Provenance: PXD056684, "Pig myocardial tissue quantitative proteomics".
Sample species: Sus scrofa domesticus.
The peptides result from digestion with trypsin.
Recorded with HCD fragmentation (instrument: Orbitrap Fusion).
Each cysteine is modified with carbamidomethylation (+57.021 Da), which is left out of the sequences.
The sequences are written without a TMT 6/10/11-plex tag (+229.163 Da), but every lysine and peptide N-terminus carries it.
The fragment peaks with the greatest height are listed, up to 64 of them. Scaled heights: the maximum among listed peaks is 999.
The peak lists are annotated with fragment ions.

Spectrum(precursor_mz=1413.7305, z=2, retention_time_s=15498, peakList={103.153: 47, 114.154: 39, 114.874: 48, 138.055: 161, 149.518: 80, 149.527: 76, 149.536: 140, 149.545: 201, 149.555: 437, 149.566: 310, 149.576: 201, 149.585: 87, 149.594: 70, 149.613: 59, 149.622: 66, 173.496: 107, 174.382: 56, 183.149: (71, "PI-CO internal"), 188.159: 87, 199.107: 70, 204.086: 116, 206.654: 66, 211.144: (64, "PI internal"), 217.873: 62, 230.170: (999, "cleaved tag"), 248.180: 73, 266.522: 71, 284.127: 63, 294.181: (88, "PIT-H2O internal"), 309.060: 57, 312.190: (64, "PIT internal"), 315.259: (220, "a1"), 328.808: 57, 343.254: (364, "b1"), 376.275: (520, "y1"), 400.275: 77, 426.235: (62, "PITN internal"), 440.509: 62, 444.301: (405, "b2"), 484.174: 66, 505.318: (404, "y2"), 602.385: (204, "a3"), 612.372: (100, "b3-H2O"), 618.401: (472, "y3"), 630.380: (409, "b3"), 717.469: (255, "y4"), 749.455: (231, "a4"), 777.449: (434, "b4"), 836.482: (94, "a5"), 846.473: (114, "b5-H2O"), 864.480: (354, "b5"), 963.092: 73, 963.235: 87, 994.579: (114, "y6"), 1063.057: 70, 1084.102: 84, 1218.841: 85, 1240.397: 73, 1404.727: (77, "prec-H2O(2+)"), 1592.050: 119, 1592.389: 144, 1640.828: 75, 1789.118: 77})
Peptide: LTWFSPEDDGGSPITNYVIEK
Estimated probability: 0.99
Share of listed intensity explained: 60% | Backbone bonds with an ion: 10 of 20 | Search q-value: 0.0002 | Precursor neutral mass: 2825.446 Da